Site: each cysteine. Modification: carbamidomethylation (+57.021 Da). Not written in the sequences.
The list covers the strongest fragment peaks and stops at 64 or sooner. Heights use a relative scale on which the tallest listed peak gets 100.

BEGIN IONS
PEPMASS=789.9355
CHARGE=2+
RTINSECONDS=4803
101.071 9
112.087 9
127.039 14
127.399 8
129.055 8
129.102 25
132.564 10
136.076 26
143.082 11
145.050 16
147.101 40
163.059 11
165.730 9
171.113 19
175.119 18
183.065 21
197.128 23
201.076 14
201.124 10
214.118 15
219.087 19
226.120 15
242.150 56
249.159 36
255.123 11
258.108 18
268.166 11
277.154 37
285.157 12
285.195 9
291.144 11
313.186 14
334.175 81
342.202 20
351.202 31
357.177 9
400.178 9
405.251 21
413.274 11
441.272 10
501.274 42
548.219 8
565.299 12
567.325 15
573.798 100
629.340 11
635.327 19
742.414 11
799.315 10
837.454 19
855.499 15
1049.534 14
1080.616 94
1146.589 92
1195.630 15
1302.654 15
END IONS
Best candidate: AAVAADPQLLQPTGAR
Match probability: 0.99
Formula: C68H115N21O22; Precursor error: +2.5 ppm; Matched intensity: 29%; Backbone bonds with an ion: 10 of 15; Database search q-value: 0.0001; Protein match: Cyclic nucleotide-binding domain-containing protein (CHLRE_12g540050v5, A0A2K3D6Y9); Protein's organism: Chlamydomonas reinhardtii; Order not fixed by the main ion series: P7-Q8, P12-A15
Fragment annotation:
175.119: y(1)
501.274: y(5)
629.340: y(6)
742.414: y(7)
855.499: y(8)
1080.616: y(10)
1195.630: y(11)
143.082: b(2)
242.150: b(3)
313.186: b(4)
837.454: b(9)
285.195: a(4)
258.108: int(AAD)
357.177: int(VAAD)
101.071: imm(Q)
112.087: imm(R-NH3)

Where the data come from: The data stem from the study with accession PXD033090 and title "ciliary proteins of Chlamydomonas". The origin of the sample is Chlamydomonas reinhardtii. Sample conditions: strain: 21gr (CC-1690, mt+); genotype: wild type; material: cilia. The digesting enzyme was trypsin. Spectra from Q Exactive HF, fragmentation method HCD.